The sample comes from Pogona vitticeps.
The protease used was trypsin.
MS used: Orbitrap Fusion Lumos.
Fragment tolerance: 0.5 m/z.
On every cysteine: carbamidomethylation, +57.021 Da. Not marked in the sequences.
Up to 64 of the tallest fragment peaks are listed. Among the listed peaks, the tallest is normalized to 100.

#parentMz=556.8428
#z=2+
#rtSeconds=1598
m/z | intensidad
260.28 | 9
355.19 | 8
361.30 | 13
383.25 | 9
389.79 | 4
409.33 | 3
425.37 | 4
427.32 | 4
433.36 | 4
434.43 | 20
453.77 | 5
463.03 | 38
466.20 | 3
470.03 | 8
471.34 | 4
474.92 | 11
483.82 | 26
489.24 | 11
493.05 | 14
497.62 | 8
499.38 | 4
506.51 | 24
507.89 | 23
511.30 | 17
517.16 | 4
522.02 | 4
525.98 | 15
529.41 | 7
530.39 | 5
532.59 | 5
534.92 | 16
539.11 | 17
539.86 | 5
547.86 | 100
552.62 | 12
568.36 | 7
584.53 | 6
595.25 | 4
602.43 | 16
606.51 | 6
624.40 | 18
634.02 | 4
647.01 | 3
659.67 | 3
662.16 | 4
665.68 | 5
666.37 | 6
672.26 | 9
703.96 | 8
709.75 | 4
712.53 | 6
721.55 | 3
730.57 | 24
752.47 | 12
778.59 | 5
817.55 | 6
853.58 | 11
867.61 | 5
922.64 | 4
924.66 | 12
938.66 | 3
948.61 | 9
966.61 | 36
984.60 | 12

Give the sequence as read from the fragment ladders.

With m/z 556.8428 and charge 2+, the precursor has a neutral mass of 1111.671 Da.

y ladder (C-terminus first), start = water + proton (19.018):
y2 260.28: +241.26 = a gap (could be K/Q + L/I, in either order)
y3 361.30: +101.02 = T
y4 489.24: +127.94 = K/Q
y5 602.43: +113.19 = L/I
y6 730.57: +128.14 = K/Q
y7 867.61: +137.04 = H
y8 924.66: +57.05 = G
What remains between the final y ion and the whole peptide (MH+)? 188.02 = a gap (could be G + M, or S + T, in either order)

b series from the N-terminal end, starting value H+ (1.007):
b? 383.25: +382.24 = an unread stretch
b? 511.30: +128.05 = K/Q
b? 624.40: +113.10 = L/I
b? 752.47: +128.07 = K/Q
b? 853.58: +101.11 = T
b? 966.61: +113.03 = L/I
The gap from the last b ion to the whole peptide (MH+, less water) is 128.06, which corresponds to K/Q

Reading, N- to C-terminus: [188.02]GH(K/Q)L(K/Q)TL(K/Q) (unresolved stretches are given as masses). I and L are not distinguished.

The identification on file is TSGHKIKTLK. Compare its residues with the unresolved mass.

TS weighs 188.080, for the gap of 188.02.
Total: 1111.671 Da calculated, 1111.671 Da from the precursor.

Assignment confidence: firm, 99%
Assigned peaks: y2 at 260.28, y3 at 361.30, y4 at 489.24, y5 at 602.43, y6 at 730.57, y7 at 867.61, y7²⁺ at 434.43, y8 at 924.66, y8²⁺ at 463.03, y9²⁺ at 506.51, b4 at 383.25, b5 at 511.30, b6 at 624.40, b7 at 752.47, b8 at 853.58, b9 at 966.61, b9²⁺ at 483.82, y4-H2O at 471.34, y5-H2O at 584.53, y6-H2O at 712.53, b9-H2O at 948.61, a4 at 355.19, a9 at 938.66, p-H2O²⁺ at 547.86